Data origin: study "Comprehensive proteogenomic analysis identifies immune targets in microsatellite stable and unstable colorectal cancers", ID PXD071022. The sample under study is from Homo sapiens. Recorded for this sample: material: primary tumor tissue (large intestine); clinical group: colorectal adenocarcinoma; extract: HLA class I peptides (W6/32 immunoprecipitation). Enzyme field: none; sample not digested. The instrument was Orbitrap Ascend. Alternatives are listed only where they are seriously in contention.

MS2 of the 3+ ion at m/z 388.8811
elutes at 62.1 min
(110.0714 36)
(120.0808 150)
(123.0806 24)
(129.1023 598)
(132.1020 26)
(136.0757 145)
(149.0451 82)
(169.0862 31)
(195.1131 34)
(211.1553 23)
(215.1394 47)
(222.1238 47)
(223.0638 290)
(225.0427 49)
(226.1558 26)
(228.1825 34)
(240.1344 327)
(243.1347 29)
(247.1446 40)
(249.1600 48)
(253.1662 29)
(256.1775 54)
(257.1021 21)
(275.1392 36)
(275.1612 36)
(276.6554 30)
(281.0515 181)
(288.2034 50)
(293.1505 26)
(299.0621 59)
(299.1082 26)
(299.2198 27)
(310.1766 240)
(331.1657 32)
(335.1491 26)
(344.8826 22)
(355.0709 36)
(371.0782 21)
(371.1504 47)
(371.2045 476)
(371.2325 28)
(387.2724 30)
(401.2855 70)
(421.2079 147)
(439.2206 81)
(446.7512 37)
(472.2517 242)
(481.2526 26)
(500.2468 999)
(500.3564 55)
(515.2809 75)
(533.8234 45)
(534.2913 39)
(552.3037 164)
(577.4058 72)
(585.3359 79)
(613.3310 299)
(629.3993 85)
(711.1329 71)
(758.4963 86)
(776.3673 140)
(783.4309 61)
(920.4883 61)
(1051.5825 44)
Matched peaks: {"310.1766": "y2", "439.2206": "y3", "552.3037": "y4", "276.6554": "y4²⁺", "256.1775": "b2", "371.2045": "b3", "500.2468": "b4", "613.3310": "b5", "293.1505": "y2-NH3", "421.2079": "y3-H2O", "534.2913": "y4-H2O", "120.0808": "b2-NH3²⁺", "228.1825": "a2", "472.2517": "a4", "585.3359": "a5", "215.1394": "int. EL-CO", "243.1347": "int. EL", "371.2325": "int. LEK", "136.0757": "Y immonium"}
ID: RVDELLEKY - very strong, 99%
PTMs: none; Calculated monoisotopic mass: 1163.6186 Da; Mass error: +2.4 ppm; Backbone bonds with an ion: 6 of 8; Protein match: Cytosolic 5'-nucleotidase 3A (NT5C3A, Q9H0P0); Species: Homo sapiens; Observed mass: 1163.621 Da; Residues the ladder does not order: R1-V2, K8-Y9